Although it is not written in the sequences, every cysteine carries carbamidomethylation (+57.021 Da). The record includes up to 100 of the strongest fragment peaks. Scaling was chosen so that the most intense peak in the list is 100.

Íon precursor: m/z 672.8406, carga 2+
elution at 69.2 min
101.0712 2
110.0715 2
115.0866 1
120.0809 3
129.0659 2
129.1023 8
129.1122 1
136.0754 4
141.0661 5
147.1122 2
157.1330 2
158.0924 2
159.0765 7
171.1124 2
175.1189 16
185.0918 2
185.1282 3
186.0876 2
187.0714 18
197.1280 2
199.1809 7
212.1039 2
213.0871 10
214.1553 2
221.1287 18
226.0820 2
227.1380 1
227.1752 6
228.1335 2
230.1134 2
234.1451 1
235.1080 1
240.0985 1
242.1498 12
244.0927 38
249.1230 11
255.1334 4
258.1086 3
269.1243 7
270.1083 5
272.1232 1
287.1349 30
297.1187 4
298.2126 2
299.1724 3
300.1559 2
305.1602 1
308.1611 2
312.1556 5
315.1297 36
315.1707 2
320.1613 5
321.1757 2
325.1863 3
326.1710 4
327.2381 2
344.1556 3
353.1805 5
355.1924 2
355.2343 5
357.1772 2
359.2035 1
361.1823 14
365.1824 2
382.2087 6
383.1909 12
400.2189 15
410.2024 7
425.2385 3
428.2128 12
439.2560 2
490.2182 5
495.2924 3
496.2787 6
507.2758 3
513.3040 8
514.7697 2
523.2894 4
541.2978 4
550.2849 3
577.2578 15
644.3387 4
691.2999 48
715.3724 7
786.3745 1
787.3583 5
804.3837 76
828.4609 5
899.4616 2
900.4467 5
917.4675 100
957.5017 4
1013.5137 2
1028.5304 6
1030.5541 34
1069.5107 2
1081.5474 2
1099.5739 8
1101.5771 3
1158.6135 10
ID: GEGAILLNSEGER (high, 99%)
PTMs: none
Elemental formula: C55H93N17O22
Calculated monoisotopic mass: 1343.6681 Da
Matched intensity: 71%
Cleavages seen: 9 of 12
Protein: FAD-dependent oxidoreductase 2 FAD-binding domain-containing protein (DPMN_021448, A0A9D4NM23)
Residues: 55-67
Measured neutral mass: 1343.667 Da
Order not shown by the fragments: G1-E2, S9-E10, G11-E12
Peak identities: {"917.4675": "y8", "804.3837": "y7", "691.2999": "y6", "244.0927": "b3", "315.1297": "b4", "1030.5541": "y9", "287.1349": "y2-NH3", "187.0714": "b2", "175.1189": "y1", "400.2189": "a5", "577.2578": "y5", "361.1823": "y3", "242.1498": "internal-GAI", "428.2128": "b5", "1158.6135": "y11", "513.3040": "a6", "159.0765": "a2", "410.2024": "b5-H2O", "199.1809": "internal-IL-CO", "227.1752": "internal-IL", "787.3583": "y7-NH3", "355.2343": "internal-GAIL", "900.4467": "y8-NH3", "523.2894": "b6-H2O", "297.1187": "b4-H2O", "541.2978": "b6", "258.1086": "internal-EGA", "185.1282": "internal-AI", "344.1556": "y3-NH3", "157.1330": "internal-AI-CO", "226.0820": "b3-H2O", "129.0659": "internal-GA", "158.0924": "y1-NH3", "228.1335": "internal-LN", "298.2126": "internal-AIL", "899.4616": "y8-H2O", "101.0712": "internal-GA-CO", "240.0985": "internal-EGA-H2O", "786.3745": "y7-H2O", "129.1122": "Imm-R"}

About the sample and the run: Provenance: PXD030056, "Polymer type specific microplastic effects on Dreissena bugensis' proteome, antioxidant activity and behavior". The sample was taken from Dreissena rostriformis bugensis. The sample: material: digestive gland. Enzyme used for proteolysis: trypsin. Spectra were acquired on Q Exactive HF-X.